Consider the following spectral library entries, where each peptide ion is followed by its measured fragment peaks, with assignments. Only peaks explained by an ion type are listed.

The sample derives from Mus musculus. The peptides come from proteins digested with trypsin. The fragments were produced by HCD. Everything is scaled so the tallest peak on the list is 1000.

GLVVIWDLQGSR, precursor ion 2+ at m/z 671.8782
Mz: 143.1178, int: 240, ion: a2;
Mz: 159.0915, int: 83, ion: W immonium;
Mz: 171.1126, int: 358, ion: b2;
Mz: 171.1488, int: 108, ion: int VV-CO;
Mz: 175.1189, int: 166, ion: y1;
Mz: 185.1648, int: 212, ion: int LV-CO;
Mz: 199.1441, int: 99, ion: int VV;
Mz: 213.1591, int: 98, ion: int LV;
Mz: 270.1807, int: 1000, ion: b3;
Mz: 319.1723, int: 121, ion: y3;
Mz: 341.2547, int: 107, ion: a4;
Mz: 369.2491, int: 329, ion: b4;
Mz: 415.1972, int: 43, ion: int IWD;
Mz: 447.2292, int: 82, ion: y4;
Mz: 482.3304, int: 39, ion: b5;
Mz: 560.3141, int: 330, ion: y5;
Mz: 675.3411, int: 359, ion: y6;
Mz: 844.4008, int: 34, ion: y7-NH3;
Mz: 861.4198, int: 881, ion: y7;
Mz: 974.5040, int: 656, ion: y8;
Mz: 1073.5718, int: 328, ion: y9
Assignment confidence: 0.99